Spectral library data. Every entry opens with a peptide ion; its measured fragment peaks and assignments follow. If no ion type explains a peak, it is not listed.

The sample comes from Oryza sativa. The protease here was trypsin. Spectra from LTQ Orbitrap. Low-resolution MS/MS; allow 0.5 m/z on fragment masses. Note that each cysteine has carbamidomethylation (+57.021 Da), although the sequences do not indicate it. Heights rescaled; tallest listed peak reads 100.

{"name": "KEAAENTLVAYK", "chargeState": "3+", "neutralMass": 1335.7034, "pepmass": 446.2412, "msms": [[297.27, 5, "y5++"], [310.16, 11, "y2"], [338.78, 10, "y6-H2O++"], [363.77, 7, "b7-H2O++"], [372.74, 26, "b7++"], [381.28, 36, "y3"], [395.75, 16, "y7-H2O++"], [400.33, 8, "b4"], [420.23, 56, "b8-H2O++"], [429.12, 56, "b8++"], [478.71, 9, "b9++"], [480.28, 100, "y4"], [529.35, 12, "b5"], [586.74, 16, "b11-H2O++"], [593.43, 23, "y5"], [595.94, 25, "b11++ or y11-H2O++"], [643.35, 14, "b6"], [744.36, 16, "b7"]]}
How sure: 99%

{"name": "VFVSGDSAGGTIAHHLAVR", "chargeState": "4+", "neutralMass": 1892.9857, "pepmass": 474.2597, "msms": [[219.16, 7, "a2"], [246.99, 10, "b2"], [378.21, 3, "y11+++"], [517.28, 22, "y16+++ or b16+++"], [544.35, 10, "y17-H2O+++ or y17-NH3+++"], [550.35, 100, "y17+++"], [566.69, 16, "y11++"], [602.08, 3, "y12++"], [645.41, 2, "y13++"]]}
How sure: 99%

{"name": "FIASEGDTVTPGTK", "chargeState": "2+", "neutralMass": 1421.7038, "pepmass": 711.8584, "msms": [[261.07, 14, "b2"], [384.29, 8, "y4-H2O"], [402.33, 100, "y4"], [502.60, 8, "y10++"], [503.38, 65, "y5"], [530.19, 15, "b5-H2O"], [548.20, 9, "b5"], [572.76, 14, "y12-H2O++"], [581.83, 19, "y12++"], [602.31, 8, "y6"], [702.16, 24, "b7-H2O"], [818.53, 13, "y8"], [857.43, 8, "y9-H2O"], [875.42, 59, "y9"], [902.24, 31, "b9-H2O"], [920.31, 38, "b9"], [1003.44, 67, "b10-H2O"], [1021.41, 60, "b10"], [1091.46, 23, "y11"], [1144.50, 11, "y12-H2O"], [1162.47, 74, "y12"]]}
How sure: 99%

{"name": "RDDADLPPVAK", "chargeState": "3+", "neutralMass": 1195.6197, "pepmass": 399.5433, "msms": [[256.28, 62, "y5++"], [312.64, 11, "y6++"], [369.32, 18, "b3-H2O"], [383.22, 31, "b7-H2O++"], [414.38, 35, "y4"], [458.46, 20, "b4"], [490.44, 5, "b9++"], [511.26, 95, "y5"], [512.25, 17, "y5 iso1"], [516.78, 9, "b10-H2O++"], [573.29, 100, "b5"], [574.35, 18, "b5 iso1"], [624.44, 6, "y6"], [686.21, 39, "b6"], [687.27, 6, "b6 iso1"]]}
How sure: 99%

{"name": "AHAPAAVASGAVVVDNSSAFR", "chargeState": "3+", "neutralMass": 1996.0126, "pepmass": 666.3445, "msms": [[322.27, 22, "y2"], [502.33, 20, "b12++"], [519.07, 26, "b6"], [551.74, 94, "b13++"], [601.33, 95, "b14++"], [654.53, 100, "y13++"], [715.88, 25, "b16++"], [796.51, 53, "y7"], [803.03, 56, "b18++"], [838.46, 76, "b19++"], [895.56, 21, "y8"]]}
How sure: 99%

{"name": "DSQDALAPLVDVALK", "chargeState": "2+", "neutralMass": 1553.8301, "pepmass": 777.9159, "msms": [[517.25, 11, "b5"], [612.10, 12, "b6-H2O"], [630.27, 41, "b6"], [676.85, 4, "y13++"], [683.13, 15, "b7-H2O"], [701.21, 56, "b7"], [720.48, 5, "y14++"], [757.28, 7, "y7"], [854.48, 95, "y8"], [925.41, 100, "y9"], [1010.27, 5, "b10"], [1038.52, 36, "y10"], [1109.49, 5, "y11"], [1224.37, 5, "b12"]]}
How sure: 99%